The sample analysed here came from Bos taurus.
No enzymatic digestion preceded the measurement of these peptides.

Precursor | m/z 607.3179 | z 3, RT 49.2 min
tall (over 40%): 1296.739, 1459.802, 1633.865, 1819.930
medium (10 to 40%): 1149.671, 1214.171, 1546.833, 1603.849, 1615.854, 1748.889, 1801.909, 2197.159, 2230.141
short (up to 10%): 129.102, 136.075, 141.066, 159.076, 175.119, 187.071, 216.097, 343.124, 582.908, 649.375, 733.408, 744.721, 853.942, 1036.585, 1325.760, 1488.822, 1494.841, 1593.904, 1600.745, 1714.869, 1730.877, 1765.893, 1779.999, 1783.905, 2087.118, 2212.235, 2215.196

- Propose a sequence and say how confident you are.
  ADSSYFLYSKLRVDR - almost certain, 99%

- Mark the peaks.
  y1 = 175.119, y8 = 1036.585, y9 = 1149.671, y10 = 1296.739, y11 = 1459.802, y12 = 1546.833, y13 = 1633.865, y14 = 1748.889, b2 = 187.071, y13-H2O = 1615.854, y14-H2O = 1730.877, b4-H2O = 343.124, a2 = 159.076, prec = 1819.930, imm. Y = 136.075